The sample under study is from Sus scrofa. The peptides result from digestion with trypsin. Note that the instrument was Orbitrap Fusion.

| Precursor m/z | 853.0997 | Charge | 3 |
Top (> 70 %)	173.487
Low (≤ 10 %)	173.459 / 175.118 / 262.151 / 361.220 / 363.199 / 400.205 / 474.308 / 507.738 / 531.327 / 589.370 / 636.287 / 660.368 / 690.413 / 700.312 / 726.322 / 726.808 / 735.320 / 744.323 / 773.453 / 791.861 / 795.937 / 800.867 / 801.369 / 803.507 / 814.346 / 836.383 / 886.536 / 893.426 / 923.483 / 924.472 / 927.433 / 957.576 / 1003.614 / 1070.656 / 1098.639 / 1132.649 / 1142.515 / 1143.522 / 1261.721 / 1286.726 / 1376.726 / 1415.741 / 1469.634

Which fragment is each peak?
175.118 = y1 | 262.151 = y2 | 361.220 = y3 | 474.308 = y4 | 531.327 = y5 | 660.368 = y6 | 700.312 = b9 | 773.453 = y7 | 814.346 = b11 | 886.536 = y8 | 927.433 = b12 | 957.576 = y9 | 1070.656 = y10 | 1142.515 = b14 | 1143.522 = b14 M+1 | 1286.726 = y12 | 1469.634 = b17-H2O

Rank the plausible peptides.
1. QGAGGQGGSGGLSQEDTLALLEGLVSR	99%
Probable second peptide in the scan: GLGTDEESILTLLTSR, 2+, precursor 852.95. Ions: 363.199 = y3 | 589.370 = y5 | 690.413 = y6 | 1003.614 = y9 | 1376.726 = y12